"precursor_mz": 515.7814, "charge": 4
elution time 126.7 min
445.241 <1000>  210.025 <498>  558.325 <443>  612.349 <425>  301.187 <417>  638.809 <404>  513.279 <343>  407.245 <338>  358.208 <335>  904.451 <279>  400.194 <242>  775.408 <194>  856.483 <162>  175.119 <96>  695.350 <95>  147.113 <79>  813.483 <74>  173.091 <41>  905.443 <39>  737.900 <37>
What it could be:
- RQDLVYEKEDLLISGPGK | 99%
Modified residues: none
Molecular formula: C91H150N24O30
Calculated mass: 2059.0950 Da
Precursor error: +0.7 ppm
Intensity explained: 77%
Bonds covered: 12 of 17
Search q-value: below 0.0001
From protein: NADH-quinone oxidoreductase subunit I (nuoI, Q88FH0)
Position in protein: 129-146
Species: Pseudomonas putida
Marked peaks:
445.241 <1000>(y5)  210.025 <498>(?)  558.325 <443>(y6)  612.349 <425>(b5)  301.187 <417>(y3)  638.809 <404>(b10++)  513.279 <343>(b4)  407.245 <338>(?)  358.208 <335>(y4)  904.451 <279>(b7)  400.194 <242>(b3)  775.408 <194>(b6)  856.483 <162>(?)  175.119 <96>(?)  695.350 <95>(b11++)  147.113 <79>(y1)  813.483 <74>(?)  173.091 <41>(?)  905.443 <39>(?)  737.900 <37>(?)

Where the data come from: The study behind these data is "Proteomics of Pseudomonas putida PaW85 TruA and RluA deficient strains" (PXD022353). Sampled organism(s): Pseudomonas putida KT2440. The sample: strain: PaW85 (KT2440 isogenic); material: whole cells; genotype: wild type; medium: M9 glucose + casamino acids; time: mid-log phase. Digestion of the proteins employed trypsin. The instrument was LTQ Orbitrap XL.